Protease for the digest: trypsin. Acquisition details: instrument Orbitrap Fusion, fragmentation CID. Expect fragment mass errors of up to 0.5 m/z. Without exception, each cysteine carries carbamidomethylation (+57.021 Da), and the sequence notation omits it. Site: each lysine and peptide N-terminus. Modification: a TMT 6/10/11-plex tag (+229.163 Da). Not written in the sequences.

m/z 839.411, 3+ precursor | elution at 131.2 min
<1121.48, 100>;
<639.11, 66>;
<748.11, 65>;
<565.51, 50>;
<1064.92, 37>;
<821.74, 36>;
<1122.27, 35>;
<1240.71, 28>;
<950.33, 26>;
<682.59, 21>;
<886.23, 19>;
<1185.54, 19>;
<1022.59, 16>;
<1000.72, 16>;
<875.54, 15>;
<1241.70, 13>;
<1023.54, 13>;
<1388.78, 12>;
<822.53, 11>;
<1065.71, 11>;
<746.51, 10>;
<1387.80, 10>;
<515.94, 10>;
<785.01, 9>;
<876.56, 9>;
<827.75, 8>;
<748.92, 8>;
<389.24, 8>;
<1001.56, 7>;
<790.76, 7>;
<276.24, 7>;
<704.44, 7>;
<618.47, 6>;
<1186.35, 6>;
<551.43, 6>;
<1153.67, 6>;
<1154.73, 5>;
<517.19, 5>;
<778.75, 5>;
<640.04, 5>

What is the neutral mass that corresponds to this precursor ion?
The neutral mass is 2515.211 Da, from (m/z − 1.00728) × 3.

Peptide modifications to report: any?
None to report.

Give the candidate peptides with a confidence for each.
1) RIEGGSSNVFSMFEQTQIQE: confident

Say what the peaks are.
276.24 -> y2, 389.24 -> y3, 515.94 -> b8²⁺, 565.51 -> b9²⁺, 618.47 -> y5, 639.11 -> b10²⁺, 682.59 -> b11²⁺, 746.51 -> y6, 748.11 -> b12²⁺, 821.74 -> b13²⁺, 875.54 -> y7, 876.56 -> y7 M+1, 886.23 -> b14²⁺, 950.33 -> b15²⁺, 1000.72 -> b16²⁺, 1022.59 -> y8, 1023.54 -> y8 M+1, 1064.92 -> b17²⁺, 1121.48 -> b18²⁺, 1153.67 -> y9, 1154.73 -> y9 M+1, 1185.54 -> b19²⁺, 1240.71 -> y10, 1241.70 -> y10 M+1, 1387.80 -> y11

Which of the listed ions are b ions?
b8, b9, b10, b11, b12, b13, b14, b15, b16, b17, b18 and b19.